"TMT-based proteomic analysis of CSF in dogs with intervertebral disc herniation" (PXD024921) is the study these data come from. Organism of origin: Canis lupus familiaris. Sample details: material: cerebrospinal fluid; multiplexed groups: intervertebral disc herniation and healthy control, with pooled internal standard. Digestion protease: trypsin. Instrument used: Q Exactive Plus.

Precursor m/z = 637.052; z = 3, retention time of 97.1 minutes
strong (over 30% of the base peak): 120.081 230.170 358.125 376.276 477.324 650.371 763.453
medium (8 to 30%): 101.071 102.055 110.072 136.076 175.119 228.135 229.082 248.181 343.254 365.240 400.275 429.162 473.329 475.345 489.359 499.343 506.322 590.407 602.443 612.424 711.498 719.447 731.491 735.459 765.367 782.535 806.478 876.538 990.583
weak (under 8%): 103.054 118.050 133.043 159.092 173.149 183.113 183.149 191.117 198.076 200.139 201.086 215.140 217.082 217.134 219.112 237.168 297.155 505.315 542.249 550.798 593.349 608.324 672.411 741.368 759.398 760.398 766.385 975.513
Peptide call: (tmt)-IYSGILNLSEITK(tmt)
Confidence: firm
Calculated monoisotopic mass: 1908.1338 Da
Explained intensity: 43%
Backbone bonds with an ion: 12 of 12
From protein: Plasma kallikrein (KLKB1, A0A8C0NP43)
Position in protein: 896-908
Protein's organism: Canis lupus
Observed mass: 1908.134 Da
Residues whose order the peaks leave open: none
Peak annotations: {"y(1)": 376.276, "y(2)": 477.324, "y(3)": 590.407, "y(4)": 719.447, "y(5)": 806.478, "b(1)": 343.254, "b(2)": 506.322, "b(3)": 593.349, "b(4)": 650.371, "b(5)": 763.453, "b(6)": 876.538, "b(7)": 990.583, "a(5)": 735.459, "immonium E": 102.055, "immonium Y": 136.076, "cleaved tag": 230.170}